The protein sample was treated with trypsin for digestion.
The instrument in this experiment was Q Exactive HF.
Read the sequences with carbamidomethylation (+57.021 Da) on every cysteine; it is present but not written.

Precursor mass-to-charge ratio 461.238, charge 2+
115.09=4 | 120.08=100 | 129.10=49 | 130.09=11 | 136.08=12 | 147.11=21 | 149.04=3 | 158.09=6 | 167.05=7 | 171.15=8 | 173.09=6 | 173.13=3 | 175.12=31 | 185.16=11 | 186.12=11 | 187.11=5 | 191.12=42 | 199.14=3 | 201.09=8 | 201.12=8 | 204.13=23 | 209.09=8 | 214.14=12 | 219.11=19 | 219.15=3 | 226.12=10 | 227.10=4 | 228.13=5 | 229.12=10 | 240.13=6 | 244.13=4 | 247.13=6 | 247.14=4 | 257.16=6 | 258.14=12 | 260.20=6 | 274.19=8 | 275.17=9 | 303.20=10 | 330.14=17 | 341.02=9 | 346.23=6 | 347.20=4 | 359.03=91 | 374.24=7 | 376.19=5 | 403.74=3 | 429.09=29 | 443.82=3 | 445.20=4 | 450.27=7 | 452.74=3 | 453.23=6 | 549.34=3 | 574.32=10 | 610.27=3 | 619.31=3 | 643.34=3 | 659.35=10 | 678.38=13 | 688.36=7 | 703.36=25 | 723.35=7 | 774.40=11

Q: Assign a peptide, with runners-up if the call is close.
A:
#1 FAEAEVQK	0.99

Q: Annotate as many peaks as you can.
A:
m/z 120.08: F immonium
m/z 129.10: y1-H2O
m/z 130.09: y1-NH3
m/z 147.11: y1
m/z 191.12: a2
m/z 219.11: b2
m/z 257.16: y2-H2O
m/z 258.14: y2-NH3
m/z 275.17: y2
m/z 330.14: b3-H2O
m/z 374.24: y3
m/z 574.32: y5
m/z 703.36: y6
m/z 774.40: y7

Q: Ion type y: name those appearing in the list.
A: y1, y2, y3, y5, y6 and y7.

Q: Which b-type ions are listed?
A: b2.

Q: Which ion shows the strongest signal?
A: Peak m/z 120.08 -> F immonium: the immonium ion of phenylalanine.

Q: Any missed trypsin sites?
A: No.